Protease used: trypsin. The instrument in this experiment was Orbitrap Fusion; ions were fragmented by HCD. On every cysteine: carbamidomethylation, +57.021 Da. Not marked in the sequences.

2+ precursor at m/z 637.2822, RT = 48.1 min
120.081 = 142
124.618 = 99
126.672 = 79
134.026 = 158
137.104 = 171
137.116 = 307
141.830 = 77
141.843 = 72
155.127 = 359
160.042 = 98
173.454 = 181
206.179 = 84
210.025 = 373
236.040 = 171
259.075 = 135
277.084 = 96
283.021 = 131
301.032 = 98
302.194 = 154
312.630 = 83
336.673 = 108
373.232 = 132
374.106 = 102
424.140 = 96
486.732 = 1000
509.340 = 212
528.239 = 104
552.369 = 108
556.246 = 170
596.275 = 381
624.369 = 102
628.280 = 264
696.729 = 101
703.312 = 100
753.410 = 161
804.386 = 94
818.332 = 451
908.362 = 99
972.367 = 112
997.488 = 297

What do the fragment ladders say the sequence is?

Precursor m/z 637.2822 at 2+ works out to 1272.550 Da neutral mass.

For the y series, read from the C-terminus and start from water plus a proton (19.018):
y1 155.127: +136.109 = K(+8.01)
y2 302.194: +147.067 = F
y3 373.232: +71.038 = A
y4 509.340: +136.108 = K(+8.01)
y5 624.369: +115.029 = D
y6 753.410: +129.041 = E
y8 997.488: +244.078 = a mass that would fit D + E, or M(+15.99) + P
Gap from the last y ion to MH+: 276.07 = a mass that would fit E + M(+15.99)

With a proton (1.007) as the starting point, the b ladder from the N-terminus reads:
b2 277.084: +276.077 = a mass that would fit E + M(+15.99)
b 972.367: +695.283 = a gap, not read here
Final b -> MH+ less water: 283.18 = a gap, not read here

From these steps alone: [276.077][244.078]EDK(+8.01)AFK(+8.01).

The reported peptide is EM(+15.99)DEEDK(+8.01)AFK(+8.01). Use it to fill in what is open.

276.077 Da is EM(+15.99), whose residues add up to 276.078.
244.078 Da is DE, whose residues add up to 244.070.
Its calculated mass is 1272.551 Da, and the precursor gives 1272.550.

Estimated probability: 0.99
Ions assigned:
mz,ion
120.081,imm. F
137.116,y1-H2O
155.127,y1
259.075,b2-H2O
277.084,b2
302.194,y2
373.232,y3
374.106,b3-H2O
509.340,y4
624.369,y5
628.280,prec-H2O++
753.410,y6
972.367,b8
997.488,y8